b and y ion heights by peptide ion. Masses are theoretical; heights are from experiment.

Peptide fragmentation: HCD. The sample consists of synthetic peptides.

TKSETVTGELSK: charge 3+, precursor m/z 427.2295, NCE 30
147.113 13 y1
230.150 12 b2
234.145 36 y2
274.140 4 b5^2
317.182 1 b3
317.674 11 y6^2
347.229 22 y3
374.198 1 b7^2
446.225 9 b4
476.271 13 y4
533.293 62 y5
547.272 32 b5
634.341 100 y6
646.341 11 b6
733.409 5 y7

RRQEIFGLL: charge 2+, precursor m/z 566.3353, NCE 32
132.102 39 y1
245.186 31 y2
285.659 71 b4^2
302.207 8 y3
313.210 10 b2
342.201 26 b5^2
415.735 35 b6^2
441.268 8 b3
444.246 92 b7^2
449.276 11 y4
500.788 100 b8^2
570.311 13 b4
887.485 23 b7
975.562 8 y8

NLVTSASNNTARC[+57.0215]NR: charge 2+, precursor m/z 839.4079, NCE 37
175.119 21 y1
228.134 100 b2
327.203 50 b3
428.250 7 b4
449.193 14 y3
625.786 14 y11^2
676.310 21 y12^2
725.844 21 y13^2
782.386 7 y14^2

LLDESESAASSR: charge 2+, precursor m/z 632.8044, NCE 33
175.119 5 y1
227.175 28 b2
262.151 4 y2
342.202 20 b3
349.183 10 y3
420.220 14 y4
471.245 3 b4
491.257 13 y5
558.277 1 b5
576.262 1 y11^2
578.289 36 y6
707.332 23 y7
794.364 51 y8
923.406 26 y9
1038.433 100 y10
1151.517 10 y11

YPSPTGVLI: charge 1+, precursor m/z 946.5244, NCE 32
245.186 21 y2
261.123 41 b2
348.155 43 b3
445.208 8 b4
546.256 20 b5
599.376 100 y6
603.277 24 b6
686.408 12 y7
702.346 77 b7
783.461 27 y8
815.430 34 b8

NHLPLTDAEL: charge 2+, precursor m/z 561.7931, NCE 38
132.102 29 y1
252.109 76 b2
261.145 2 y2
338.692 1 b6^2
365.193 100 b3
462.246 11 b4
575.330 15 b5
676.378 2 b6
791.405 20 b7
862.442 7 b8
991.484 1 b9

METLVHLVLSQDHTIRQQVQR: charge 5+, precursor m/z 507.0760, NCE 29
175.119 9 y1
261.090 38 b2
356.178 6 b6^2
389.223 21 y9^3
402.246 4 y3
407.736 4 y6^2
427.565 4 y10^3
464.278 11 y7^2
499.262 28 y12^3
514.802 42 y8^2
536.957 42 y13^3
569.980 36 y14^3
583.331 45 y9^2
607.674 38 y15^3
640.845 36 y10^2
653.361 100 y16^3
658.363 6 y5
686.384 32 y17^3
704.874 21 y11^2
724.078 9 y18^3
748.390 66 y12^2
757.761 8 y19^3
804.932 60 y13^2
854.466 40 y14^2
911.008 28 y15^2

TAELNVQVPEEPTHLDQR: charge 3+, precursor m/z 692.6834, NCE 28
173.092 36 b2
175.119 2 y1
302.135 42 b3
303.178 44 y2
334.677 1 y5^2
415.219 8 b4
418.204 4 y3
433.728 6 y7^2
498.249 5 y8^2
529.262 6 b5
531.289 4 y4
562.770 2 y9^2
611.297 100 y10^2
628.330 8 b6
660.831 22 y11^2
668.347 4 y5
724.860 11 y12^2
756.389 2 b7
769.395 1 y6
774.394 9 y13^2
831.416 10 y14^2
855.457 2 b8
866.448 18 y7
887.958 6 y15^2
952.479 4 y16^2
995.490 4 y8
1124.533 2 y9
1221.586 45 y10
1320.654 4 y11
1448.713 1 y12

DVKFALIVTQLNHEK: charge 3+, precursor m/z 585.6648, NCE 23
147.113 18 y1
215.103 26 b2
276.155 18 y2
320.674 6 y5^2
343.198 3 b3
384.704 9 y6^2
394.239 21 b7^2
413.214 9 y3
435.227 74 y7^2
443.773 26 b8^2
484.762 59 y8^2
490.266 12 b4
494.297 26 b9^2
527.257 41 y4
541.304 21 y9^2
558.327 12 b10^2
561.303 15 b5
597.846 9 y10^2
614.869 6 b11^2
633.364 26 y11^2
640.341 53 y5
674.387 65 b6
706.898 100 y12^2
740.420 18 b13^2
768.400 35 y6
770.946 94 y13^2
787.471 85 b7
804.941 15 b14^2
869.448 76 y7
886.540 26 b8
968.516 21 y8
987.587 3 b9
1115.646 6 b10

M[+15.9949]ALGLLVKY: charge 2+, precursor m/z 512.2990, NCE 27
182.081 37 y1
219.080 68 b2
310.176 89 y2
332.164 66 b3
389.185 14 b4
403.263 3 y7^2
409.245 30 y3
421.762 3 b8^2
502.269 19 b5
522.329 27 y4
615.353 33 b6
635.413 12 y5
692.434 100 y6
714.422 34 b7
805.518 75 y7
842.517 7 b8
876.555 23 y8

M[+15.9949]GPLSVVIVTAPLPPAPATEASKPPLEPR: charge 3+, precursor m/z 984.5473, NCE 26
272.172 7 y2
302.117 1 b3
401.214 1 y3
415.201 4 b4
502.233 2 b5
601.301 5 b6
696.878 4 y13^2
700.370 9 b7
708.404 13 y6
780.923 1 y15^2
813.454 6 b8
829.449 100 y16^2
885.991 3 y17^2
912.522 7 b9
934.517 49 y18^2
970.036 17 y19^2
994.568 2 y9
1013.570 3 b10
1020.560 22 y20^2
1070.094 14 y21^2
1084.607 3 b11
1123.611 1 y10
1126.636 15 y22^2
1176.170 11 y23^2
1225.704 3 y24^2
1269.220 3 y25^2
1294.744 1 b13
1392.748 6 y13
1560.838 3 y15
1657.891 9 y16
1868.028 3 y18